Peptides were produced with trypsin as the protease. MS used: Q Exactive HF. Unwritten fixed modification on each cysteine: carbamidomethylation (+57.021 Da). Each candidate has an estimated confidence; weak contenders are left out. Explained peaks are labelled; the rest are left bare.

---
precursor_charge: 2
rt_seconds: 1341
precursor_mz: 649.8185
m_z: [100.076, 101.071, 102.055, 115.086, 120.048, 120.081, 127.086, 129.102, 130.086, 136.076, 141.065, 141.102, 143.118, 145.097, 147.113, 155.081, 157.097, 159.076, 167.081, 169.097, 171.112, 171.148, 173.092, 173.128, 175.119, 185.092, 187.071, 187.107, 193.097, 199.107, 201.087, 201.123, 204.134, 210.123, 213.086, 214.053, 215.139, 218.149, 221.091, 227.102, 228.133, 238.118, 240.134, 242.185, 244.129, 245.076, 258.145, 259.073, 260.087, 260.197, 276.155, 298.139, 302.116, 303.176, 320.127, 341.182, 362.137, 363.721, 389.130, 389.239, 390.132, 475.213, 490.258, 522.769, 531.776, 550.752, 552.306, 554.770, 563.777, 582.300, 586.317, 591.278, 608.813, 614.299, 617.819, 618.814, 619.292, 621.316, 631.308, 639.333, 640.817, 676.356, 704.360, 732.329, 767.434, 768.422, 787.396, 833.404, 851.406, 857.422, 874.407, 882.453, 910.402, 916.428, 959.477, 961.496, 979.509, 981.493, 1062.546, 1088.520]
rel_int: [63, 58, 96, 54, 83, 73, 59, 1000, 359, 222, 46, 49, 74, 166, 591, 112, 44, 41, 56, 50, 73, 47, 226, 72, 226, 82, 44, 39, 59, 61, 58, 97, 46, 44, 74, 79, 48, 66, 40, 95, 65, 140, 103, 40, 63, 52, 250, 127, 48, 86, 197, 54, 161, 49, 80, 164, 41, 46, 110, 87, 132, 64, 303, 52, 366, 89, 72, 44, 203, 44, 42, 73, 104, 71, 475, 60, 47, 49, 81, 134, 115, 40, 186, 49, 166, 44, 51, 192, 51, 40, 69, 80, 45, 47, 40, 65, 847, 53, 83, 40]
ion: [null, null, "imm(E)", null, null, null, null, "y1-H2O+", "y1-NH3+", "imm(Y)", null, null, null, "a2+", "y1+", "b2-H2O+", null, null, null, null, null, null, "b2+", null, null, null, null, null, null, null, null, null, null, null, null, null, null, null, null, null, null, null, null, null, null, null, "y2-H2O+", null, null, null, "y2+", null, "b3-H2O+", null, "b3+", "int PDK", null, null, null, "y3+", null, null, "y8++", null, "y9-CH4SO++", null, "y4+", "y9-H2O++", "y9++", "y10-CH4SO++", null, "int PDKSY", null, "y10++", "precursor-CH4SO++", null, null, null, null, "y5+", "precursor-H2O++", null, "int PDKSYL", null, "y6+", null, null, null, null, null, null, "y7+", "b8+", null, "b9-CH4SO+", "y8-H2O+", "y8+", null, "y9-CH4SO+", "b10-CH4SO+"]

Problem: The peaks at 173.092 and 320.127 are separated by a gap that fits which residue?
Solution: The step is 147.035; methionine (M) with oxidation has residue mass 147.035 and matches it.

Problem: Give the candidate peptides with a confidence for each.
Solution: ATM(ox)PDKSYLEK
Confidence: 99%
Close rivals: n/a

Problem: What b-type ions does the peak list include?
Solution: b2, b3 and b8.

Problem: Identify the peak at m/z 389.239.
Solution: The peak at m/z 389.239 belongs to y3+, i.e. the last 3 residues (LEK), charge 1+.

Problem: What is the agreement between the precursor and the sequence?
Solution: Taking 649.8185 as the calculated m/z, the error equals 0.0 ppm.

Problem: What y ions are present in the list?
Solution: y1, y2, y3, y4, y5, y6, y7, y8, y9 and y10.